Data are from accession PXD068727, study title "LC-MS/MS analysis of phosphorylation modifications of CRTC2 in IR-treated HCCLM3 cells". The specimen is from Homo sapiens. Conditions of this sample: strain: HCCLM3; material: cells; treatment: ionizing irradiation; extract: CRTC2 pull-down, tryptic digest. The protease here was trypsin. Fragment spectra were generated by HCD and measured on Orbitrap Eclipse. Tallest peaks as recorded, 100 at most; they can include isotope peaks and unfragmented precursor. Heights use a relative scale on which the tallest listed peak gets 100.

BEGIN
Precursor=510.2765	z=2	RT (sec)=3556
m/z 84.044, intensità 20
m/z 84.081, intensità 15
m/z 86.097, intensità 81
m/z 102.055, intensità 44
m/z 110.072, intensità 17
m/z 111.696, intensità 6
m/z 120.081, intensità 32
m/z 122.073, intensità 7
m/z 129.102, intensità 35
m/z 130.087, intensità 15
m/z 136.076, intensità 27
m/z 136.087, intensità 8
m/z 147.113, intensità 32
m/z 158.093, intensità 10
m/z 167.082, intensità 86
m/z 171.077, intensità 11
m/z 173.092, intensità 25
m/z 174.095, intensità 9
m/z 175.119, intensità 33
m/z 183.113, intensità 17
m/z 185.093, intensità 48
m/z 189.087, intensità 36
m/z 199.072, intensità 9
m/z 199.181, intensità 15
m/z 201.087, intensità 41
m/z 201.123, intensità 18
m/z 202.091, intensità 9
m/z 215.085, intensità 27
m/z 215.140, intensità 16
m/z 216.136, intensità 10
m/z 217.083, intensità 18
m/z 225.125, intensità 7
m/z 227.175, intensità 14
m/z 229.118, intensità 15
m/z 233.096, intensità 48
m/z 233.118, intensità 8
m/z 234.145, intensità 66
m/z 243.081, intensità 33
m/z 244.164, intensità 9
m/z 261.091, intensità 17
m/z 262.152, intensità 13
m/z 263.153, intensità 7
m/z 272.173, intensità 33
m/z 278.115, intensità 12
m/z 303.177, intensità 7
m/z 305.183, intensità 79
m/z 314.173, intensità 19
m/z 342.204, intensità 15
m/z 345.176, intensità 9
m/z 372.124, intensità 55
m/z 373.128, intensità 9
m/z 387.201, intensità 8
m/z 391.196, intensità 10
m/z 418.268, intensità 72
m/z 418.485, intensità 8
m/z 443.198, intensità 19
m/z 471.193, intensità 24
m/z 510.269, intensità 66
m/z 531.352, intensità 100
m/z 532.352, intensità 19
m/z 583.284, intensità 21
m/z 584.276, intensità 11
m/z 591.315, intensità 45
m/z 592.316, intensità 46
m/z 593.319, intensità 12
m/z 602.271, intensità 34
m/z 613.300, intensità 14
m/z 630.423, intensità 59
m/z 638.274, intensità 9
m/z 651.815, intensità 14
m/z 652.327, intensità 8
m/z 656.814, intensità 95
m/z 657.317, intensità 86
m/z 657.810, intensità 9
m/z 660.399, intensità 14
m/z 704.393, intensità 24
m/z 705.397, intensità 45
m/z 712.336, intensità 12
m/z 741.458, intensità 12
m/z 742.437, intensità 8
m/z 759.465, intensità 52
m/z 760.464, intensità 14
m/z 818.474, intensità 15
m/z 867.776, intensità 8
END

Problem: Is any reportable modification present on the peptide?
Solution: No, none.

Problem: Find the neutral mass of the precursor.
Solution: (m/z − 1.00728) × 2 = 1018.538 Da.

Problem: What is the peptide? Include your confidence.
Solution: EMEVLLASK 99%

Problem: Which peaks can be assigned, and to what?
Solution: Imm-E-H2O 84.044 | Imm-K-NH3 84.081 | Imm-L/I 86.097 | a1 102.055 | y1-H2O 129.102 | y1-NH3 130.087 | y1 147.113 | internal LL-CO 199.181 | y4-NH3^2+ 201.123 | y2-H2O 216.136 | internal LL 227.175 | internal EV 229.118 | a2 233.096 | y2 234.145 | b2-H2O 243.081 | b2 261.091 | y3 305.183 | internal EVL 342.204 | b3-H2O 372.124 | b3-H2O isotope 373.128 | y4 418.268 | b4-H2O 471.193 | y5 531.352 | y5 isotope 532.352 | b5-H2O 584.276 | y6 630.423 | y7-H2O 741.458 | y7-NH3 742.437 | y7 759.465 | y7 isotope 760.464

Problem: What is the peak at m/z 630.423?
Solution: mz=630.423; ion=y6; description=the last 6 residues (VLLASK), charge 1+

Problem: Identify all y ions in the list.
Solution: y1, y2, y3, y4, y5, y6 and y7.

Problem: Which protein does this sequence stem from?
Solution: Plectin (PLEC, Q15149), residues 1900 to 1908.

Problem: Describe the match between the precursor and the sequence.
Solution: From the calculated m/z, 510.2757, an error of +1.5 ppm follows.